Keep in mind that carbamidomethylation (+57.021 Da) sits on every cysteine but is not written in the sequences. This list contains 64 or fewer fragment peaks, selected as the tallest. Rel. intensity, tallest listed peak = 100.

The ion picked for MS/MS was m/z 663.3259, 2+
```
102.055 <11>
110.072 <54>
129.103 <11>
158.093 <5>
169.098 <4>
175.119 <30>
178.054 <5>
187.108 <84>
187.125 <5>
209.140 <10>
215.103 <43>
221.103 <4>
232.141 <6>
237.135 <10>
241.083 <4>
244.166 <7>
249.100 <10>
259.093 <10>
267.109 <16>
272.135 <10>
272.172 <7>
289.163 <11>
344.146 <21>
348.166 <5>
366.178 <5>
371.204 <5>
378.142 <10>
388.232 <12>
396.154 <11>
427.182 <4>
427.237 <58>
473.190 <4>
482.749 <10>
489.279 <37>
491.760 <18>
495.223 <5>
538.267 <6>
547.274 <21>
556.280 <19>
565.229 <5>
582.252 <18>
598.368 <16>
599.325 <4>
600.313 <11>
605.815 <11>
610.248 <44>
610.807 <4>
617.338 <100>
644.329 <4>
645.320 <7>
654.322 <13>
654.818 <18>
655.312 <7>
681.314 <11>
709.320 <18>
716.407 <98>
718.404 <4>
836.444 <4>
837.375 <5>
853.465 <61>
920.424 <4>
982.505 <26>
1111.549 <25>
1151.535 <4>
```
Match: DVEEHVQTVNR, almost certain
PTMs: none; Elemental formula: C54H88N18O21; Monoisotopic mass: 1324.6371 Da; Precursor mass error: +0.1 ppm; Intensity explained: 89%; Backbone bonds with an ion: 10 of 10; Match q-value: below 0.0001; Residues the ladder does not order: none
Fragment matches: 617.338 y(5) | 716.407 y(6) | 187.108 a(2) | 853.465 y(7) | 427.237 y(7)++ | 110.072 imm H | 610.248 b(5) | 215.103 b(2) | 489.279 y(4) | 175.119 y(1) | 982.505 y(8) | 1111.549 y(9) | 344.146 b(3) | 547.274 y(9)-H2O++ | 556.280 y(9)++ | 491.760 y(8)++ | 709.320 b(6) | 582.252 a(5) | 654.818 p-NH3++ | 267.109 internal-EH | 654.322 p-H2O++ | 388.232 y(3) | 605.815 y(10)++ | 102.055 imm E | 289.163 y(2) | 396.154 internal-EEH | 600.313 y(5)-NH3 | 249.100 internal-EH-H2O | 482.749 y(8)-H2O++ | 259.093 internal-EE | 237.135 internal-HV | 209.140 internal-HV-CO | 272.135 y(2)-NH3 | 378.142 internal-EEH-H2O | 158.093 y(1)-NH3 | 366.178 internal-EHV | 837.375 b(7) | 371.204 y(3)-NH3 | 348.166 internal-EHV-H2O | 495.223 internal-VEEH | 241.083 internal-EE-H2O | 599.325 y(5)-H2O | 836.444 y(7)-NH3 | 473.190 b(4) | 1151.535 b(10)

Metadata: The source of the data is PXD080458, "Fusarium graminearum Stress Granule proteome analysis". The sample was prepared from Fusarium graminearum. Peptides were generated by digestion with trypsin. Recorded on Q Exactive.